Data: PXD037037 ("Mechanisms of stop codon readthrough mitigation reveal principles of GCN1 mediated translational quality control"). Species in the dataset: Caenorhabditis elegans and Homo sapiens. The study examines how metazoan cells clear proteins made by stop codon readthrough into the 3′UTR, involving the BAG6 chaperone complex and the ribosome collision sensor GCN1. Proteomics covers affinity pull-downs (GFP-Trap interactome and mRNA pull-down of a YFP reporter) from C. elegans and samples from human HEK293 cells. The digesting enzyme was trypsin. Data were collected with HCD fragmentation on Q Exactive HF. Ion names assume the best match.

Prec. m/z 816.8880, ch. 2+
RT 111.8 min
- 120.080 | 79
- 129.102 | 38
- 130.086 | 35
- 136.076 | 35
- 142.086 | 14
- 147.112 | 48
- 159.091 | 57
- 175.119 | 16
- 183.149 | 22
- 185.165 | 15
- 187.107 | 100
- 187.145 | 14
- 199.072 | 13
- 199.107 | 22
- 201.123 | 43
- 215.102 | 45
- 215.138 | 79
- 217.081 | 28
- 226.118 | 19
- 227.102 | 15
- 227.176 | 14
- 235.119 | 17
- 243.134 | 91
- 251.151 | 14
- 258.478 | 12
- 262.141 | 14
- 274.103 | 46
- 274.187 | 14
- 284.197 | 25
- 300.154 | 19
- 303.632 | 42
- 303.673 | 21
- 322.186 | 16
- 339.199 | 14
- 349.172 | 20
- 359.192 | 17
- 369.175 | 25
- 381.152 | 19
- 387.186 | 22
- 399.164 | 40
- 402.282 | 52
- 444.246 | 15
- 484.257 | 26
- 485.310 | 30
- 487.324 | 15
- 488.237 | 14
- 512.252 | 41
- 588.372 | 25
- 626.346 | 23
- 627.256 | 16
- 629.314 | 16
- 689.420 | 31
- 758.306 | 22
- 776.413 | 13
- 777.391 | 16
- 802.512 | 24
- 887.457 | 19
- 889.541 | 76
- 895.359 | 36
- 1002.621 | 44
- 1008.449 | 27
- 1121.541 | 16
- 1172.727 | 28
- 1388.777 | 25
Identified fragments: 147.112 (y1) | 262.141 (y2) | 349.172 (y3) | 627.256 (y5) | 758.306 (y6) | 895.359 (y7) | 1008.449 (y8) | 1121.541 (y9) | 399.164 (b3) | 512.252 (b4) | 129.102 (y1-H2O) | 130.086 (y1-NH3) | 381.152 (b3-H2O) | 484.257 (a4) | 136.076 (Y immonium) | 159.091 (W immonium)
Assignment: [-17.0265]-QTWLLLHMYDSDK
Chance of being right: 99%
Modified residues: cyclisation to pyroglutamate on the N-terminus
Molecular formula: C75H109N17O22S
Theoretical neutral mass: 1631.7654 Da
Share of listed intensity explained: 26%
Bond coverage: 9 of 12
Likely co-fragmented peptide: IESEGLLSLTTQLVK, 2+, precursor 815.97. Ions: 243.134 (b2) | 487.324 (y4) | 588.372 (y5) | 629.314 (b6) | 689.420 (y6) | 889.541 (y8) | 1002.621 (y9) | 1172.727 (y11)